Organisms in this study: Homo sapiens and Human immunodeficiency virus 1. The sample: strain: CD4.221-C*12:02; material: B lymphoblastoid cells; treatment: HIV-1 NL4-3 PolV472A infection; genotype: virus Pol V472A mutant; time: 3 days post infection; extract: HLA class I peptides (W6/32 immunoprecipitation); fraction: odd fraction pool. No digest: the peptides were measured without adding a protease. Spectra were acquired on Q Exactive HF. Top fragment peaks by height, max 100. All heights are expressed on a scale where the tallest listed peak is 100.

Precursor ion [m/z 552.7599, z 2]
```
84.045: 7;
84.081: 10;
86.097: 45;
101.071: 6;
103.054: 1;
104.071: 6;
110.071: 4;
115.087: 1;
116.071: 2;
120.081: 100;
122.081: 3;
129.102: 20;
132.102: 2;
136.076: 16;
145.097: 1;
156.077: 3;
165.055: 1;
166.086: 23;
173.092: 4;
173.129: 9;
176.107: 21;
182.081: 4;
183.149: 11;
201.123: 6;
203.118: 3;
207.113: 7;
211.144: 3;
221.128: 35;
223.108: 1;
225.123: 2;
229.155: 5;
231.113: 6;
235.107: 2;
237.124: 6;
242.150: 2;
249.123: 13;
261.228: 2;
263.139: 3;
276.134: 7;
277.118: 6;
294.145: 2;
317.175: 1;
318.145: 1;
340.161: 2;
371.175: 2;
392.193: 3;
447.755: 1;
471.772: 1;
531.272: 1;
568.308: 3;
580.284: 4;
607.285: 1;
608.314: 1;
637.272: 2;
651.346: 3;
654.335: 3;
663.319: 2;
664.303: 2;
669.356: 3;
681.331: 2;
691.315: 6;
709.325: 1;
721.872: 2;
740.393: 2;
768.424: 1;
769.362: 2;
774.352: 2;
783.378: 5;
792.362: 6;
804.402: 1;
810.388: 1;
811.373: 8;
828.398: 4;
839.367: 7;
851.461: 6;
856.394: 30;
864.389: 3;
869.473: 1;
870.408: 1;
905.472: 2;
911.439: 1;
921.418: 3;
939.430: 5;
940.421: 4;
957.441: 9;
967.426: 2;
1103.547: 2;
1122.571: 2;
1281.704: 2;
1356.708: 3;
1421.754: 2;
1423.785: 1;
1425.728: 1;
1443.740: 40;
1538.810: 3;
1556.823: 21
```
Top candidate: FTSDRGFQF, probability 0.99
Matched intensity: 45%; Protein: CCHC-type zinc finger nucleic acid binding protein (CNBP, P62633); Taxon: Homo sapiens; Observed mass: 1103.505 Da; Residues the ladder does not order: none
Ions assigned: 166.086 (y1), 294.145 (y2), 654.335 (y5), 769.362 (y6), 856.394 (y7), 957.441 (y8), 249.123 (b2), 607.285 (b5), 664.303 (b6), 811.373 (b7), 939.430 (b8), 276.134 (y2-18), 277.118 (y2-17), 839.367 (y7-17), 940.421 (y8-17), 231.113 (b2-18), 318.145 (b3-18), 921.418 (b8-18), 221.128 (a2), 783.378 (a7), 911.439 (a8), 84.045 (imm. Q-17), 101.071 (imm. Q), 120.081 (imm. F)